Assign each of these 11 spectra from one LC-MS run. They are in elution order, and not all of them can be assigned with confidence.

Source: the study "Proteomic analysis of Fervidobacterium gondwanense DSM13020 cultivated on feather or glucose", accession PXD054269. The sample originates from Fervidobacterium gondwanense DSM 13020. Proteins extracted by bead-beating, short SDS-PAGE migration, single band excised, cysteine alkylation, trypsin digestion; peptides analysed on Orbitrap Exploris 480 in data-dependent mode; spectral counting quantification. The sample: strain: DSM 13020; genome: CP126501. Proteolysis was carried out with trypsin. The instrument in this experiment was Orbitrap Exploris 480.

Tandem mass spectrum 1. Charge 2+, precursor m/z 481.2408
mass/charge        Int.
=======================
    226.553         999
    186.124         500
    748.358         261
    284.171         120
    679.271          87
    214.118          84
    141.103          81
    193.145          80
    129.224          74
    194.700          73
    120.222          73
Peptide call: NVSETFHK
Conf.: toss-up, 45%
Runners-up: something else (toss-up, 55%)
Matched peaks:
ion	m/z
y2	284.171
y6	748.358
b2	214.118
a2	186.124

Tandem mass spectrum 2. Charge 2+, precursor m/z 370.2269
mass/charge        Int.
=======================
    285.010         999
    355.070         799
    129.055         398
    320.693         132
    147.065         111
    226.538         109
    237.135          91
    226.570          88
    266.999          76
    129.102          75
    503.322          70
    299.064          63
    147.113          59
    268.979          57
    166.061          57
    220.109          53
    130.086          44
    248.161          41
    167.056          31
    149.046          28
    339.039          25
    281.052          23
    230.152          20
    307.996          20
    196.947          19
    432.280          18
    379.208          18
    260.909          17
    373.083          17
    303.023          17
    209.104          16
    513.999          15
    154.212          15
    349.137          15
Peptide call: VHAALTK
Conf.: very likely, 90%
Precursor error: +0.6 ppm | From protein: Carbohydrate ABC transporter substrate-binding protein, CUT1 family (SAMN02745226_00049, A0A1M7RR52)
Matched peaks:
ion	m/z
y1	147.113
y2	248.161
y4	432.280
y5	503.322
y6 2+	320.693
b2	237.135
b4	379.208
y1-H2O	129.102
y1-NH3	130.086
y2-H2O	230.152

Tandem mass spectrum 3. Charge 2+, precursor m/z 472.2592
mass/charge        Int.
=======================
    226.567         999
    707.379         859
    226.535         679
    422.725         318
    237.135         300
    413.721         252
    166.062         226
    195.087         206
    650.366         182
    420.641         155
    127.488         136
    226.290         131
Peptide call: VHGTGFVAR
Conf.: very likely, 90%
Precursor error: +0.3 ppm | From protein: Cellobiose phosphorylase (SAMN02745226_00450, A0A1M7S434)
Matched peaks:
ion	m/z
y6	650.366
y7	707.379
y8 2+	422.725
b2	237.135
y8-H2O 2+	413.721
int HG	195.087

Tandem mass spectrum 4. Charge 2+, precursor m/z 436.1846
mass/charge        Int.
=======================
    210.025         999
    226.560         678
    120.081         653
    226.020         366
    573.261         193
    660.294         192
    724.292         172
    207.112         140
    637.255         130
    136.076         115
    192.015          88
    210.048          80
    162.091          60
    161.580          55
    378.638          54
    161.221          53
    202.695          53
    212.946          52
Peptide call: FSGEM(+15.99)ER
Conf.: likely, 70%
Runners-up: something else (long shot, 30%)
Matched peaks:
ion	m/z
y5	637.255
y6	724.292
y5-CH4SO	573.261
y6-CH4SO	660.294
a2	207.112
F immonium	120.081

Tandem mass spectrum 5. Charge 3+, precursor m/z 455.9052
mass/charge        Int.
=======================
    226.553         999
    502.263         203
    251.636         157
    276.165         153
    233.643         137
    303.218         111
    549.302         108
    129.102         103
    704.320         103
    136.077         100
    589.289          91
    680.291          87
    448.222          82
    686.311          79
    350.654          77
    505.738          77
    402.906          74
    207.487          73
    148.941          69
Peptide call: KYVSAIDSPETR
Conf.: very likely, 90%
Precursor error: +0.1 ppm | From protein: Carbohydrate ABC transporter substrate-binding protein, CUT1 family (SAMN02745226_01350, A0A1M7SYG6)
Matched peaks:
ion	m/z
y2	276.165
y4	502.263
y4 2+	251.636
y5	589.289
y6	704.320
b5	549.302
y6-H2O	686.311
Y immonium	136.077

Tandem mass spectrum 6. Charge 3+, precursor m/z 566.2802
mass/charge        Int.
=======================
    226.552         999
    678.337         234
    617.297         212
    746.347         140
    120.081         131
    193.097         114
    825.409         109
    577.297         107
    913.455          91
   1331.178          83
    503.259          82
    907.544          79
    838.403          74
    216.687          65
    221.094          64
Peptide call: NLIHASDSLENAQRE
Conf.: very likely, 90%
Precursor error: +0.7 ppm | From protein: Nucleoside diphosphate kinase (ndk, A0A1M7SJ53)
Matched peaks:
ion	m/z
y4	503.259
y5	617.297
y6	746.347
b8	838.403

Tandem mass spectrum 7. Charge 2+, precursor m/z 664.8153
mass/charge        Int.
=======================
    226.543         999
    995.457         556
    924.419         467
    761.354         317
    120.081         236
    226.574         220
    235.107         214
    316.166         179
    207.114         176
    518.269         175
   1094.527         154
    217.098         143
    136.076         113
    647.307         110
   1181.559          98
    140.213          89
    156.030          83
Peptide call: FSVAYNQ(+0.98)GNTAR
Conf.: very likely, 95%
Precursor error: +0.3 ppm | From protein: Peptide/nickel transport system substrate-binding protein (SAMN02745226_00706, A0A1M7SBG3)
Matched peaks:
ion	m/z
y5	518.269
y6	647.307
y7	761.354
y8	924.419
y9	995.457
y10	1094.527
y11	1181.559
b2	235.107
b2-H2O	217.098
b3-H2O	316.166
a2	207.114
F immonium	120.081
Y immonium	136.076

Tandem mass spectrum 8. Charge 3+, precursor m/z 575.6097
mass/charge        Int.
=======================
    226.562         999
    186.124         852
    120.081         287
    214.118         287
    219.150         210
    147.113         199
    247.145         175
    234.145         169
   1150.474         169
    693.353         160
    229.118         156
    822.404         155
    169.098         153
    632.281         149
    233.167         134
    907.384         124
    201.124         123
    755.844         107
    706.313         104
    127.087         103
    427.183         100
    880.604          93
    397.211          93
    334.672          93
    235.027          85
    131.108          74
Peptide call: NVVFIDQGHSNDYSK selected as M+2
Conf.: near certain, 99%
From protein: DUF4350 domain-containing protein (SAMN02745226_00470, A0A1M7S4X4)
Matched peaks:
ion	m/z
y1	147.113
y2	234.145
y3	397.211
y8	907.384
y10	1150.474
y11 2+	632.281
b2	214.118
a2	186.124
int ID-CO	201.124
int VF-CO	219.150
int ID	229.118
int VF	247.145
F immonium	120.081

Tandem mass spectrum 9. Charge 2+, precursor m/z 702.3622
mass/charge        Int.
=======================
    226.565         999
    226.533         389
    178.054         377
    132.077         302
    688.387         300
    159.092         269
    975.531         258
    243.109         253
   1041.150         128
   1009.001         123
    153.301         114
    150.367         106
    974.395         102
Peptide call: NQWSSLPLTTEK
Conf.: very likely, 85%
Runners-up: something else (long shot, 15%)
Precursor error: +0.4 ppm | From protein: Multiple sugar transport system substrate-binding protein (SAMN02745226_00012, A0A1M7RQG2)
Matched peaks:
ion	m/z
y6	688.387
y9	975.531
b2	243.109
W immonium	159.092

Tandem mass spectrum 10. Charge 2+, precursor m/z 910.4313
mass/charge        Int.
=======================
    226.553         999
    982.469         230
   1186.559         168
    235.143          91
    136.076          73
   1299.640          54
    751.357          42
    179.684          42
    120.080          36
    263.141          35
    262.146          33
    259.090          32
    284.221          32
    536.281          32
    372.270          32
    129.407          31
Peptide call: YVEEIGFPGEYPYTR
Conf.: very likely, 90%
Precursor error: +0.9 ppm | From protein: methylmalonyl-CoA mutase (SAMN02745226_00268, A0A1M7RX91)
Matched peaks:
ion	m/z
y4	536.281
y8	982.469
y10	1186.559
y11	1299.640
b2	263.141
a2	235.143
F immonium	120.080
Y immonium	136.076

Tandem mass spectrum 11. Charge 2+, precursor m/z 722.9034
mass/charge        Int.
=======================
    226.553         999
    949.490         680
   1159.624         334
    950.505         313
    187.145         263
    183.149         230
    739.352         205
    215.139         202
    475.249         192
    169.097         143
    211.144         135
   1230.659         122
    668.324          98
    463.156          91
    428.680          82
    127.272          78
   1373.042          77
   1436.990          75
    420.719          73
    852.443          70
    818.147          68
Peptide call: TIAPLPIAGFASMR
Conf.: very likely, 90%
Precursor error: +1.0 ppm | From protein: 3-oxoacyl-[acyl-carrier-protein] synthase 2 (SAMN02745226_00606, A0A1M7S6Z7)
Matched peaks:
ion	m/z
y6	668.324
y7	739.352
y8	852.443
y9	949.490
y9 2+	475.249
y11	1159.624
y12	1230.659
b2	215.139
a2	187.145
int AP	169.097
int PL-CO	183.149
int PL	211.144